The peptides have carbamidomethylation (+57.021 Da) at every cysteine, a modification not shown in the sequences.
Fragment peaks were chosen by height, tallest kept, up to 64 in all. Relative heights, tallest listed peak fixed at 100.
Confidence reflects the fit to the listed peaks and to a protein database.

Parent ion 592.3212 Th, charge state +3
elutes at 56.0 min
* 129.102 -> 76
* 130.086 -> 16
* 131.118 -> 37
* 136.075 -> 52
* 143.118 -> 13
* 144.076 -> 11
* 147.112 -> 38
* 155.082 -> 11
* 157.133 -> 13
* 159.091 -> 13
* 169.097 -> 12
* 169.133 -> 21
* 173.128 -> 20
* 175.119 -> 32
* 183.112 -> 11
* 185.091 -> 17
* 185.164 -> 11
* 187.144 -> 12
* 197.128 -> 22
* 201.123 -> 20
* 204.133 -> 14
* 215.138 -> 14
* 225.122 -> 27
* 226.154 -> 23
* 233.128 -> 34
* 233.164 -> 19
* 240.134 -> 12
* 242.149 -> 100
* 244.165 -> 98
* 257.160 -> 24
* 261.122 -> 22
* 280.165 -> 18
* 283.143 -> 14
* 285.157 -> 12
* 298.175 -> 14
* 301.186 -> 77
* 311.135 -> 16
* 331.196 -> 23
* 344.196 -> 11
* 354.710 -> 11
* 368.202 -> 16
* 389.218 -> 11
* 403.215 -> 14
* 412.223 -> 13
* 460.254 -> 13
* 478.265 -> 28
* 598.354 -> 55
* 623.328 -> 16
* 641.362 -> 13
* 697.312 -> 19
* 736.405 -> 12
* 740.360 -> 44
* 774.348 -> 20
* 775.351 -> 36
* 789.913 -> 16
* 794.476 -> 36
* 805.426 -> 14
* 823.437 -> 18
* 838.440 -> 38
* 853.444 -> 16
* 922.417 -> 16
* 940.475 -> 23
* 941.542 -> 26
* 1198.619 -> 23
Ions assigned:
147.112  y1 +K
244.165  y2 +P
331.196  y3 +S
478.265  y4 +F
740.360  y6 +FD
853.444  y7 +L
940.475  y8 +S
789.913  y14^2+
838.440  y15^2+ +P
197.128  b2 +VP
129.102  y1-H2O
130.086  y1-NH3
226.154  y2-H2O
460.254  y4-H2O
169.133  a2
368.202  internal PNR
623.328  internal PNRPGT
ID: VPNRPGTLSLFDFSPK [near certain]
PTMs: none
Chemical formula: C82H127N21O23
Monoisotopic mass: 1773.9414 Da
Precursor error: +0.2 ppm
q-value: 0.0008
From protein: Cathepsin propeptide inhibitor domain-containing protein (PTTT1_LOCUS478, A0A8J9SWT6)
Residues: 453-468
Precursor neutral mass: 1773.942 Da
Order not fixed by the main ion series: N3-L8, F11-D12

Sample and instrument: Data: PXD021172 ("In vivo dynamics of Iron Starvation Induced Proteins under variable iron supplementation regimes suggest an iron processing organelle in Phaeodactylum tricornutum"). Source organism: Phaeodactylum tricornutum. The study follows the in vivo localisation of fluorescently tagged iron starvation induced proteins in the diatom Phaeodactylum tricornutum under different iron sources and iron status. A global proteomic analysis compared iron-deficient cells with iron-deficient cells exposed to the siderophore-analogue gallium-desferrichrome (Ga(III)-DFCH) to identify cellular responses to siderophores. Experimental condition: material: cells. Enzymatic digestion was performed using trypsin. What were the spectra measured on? Q Exactive Plus.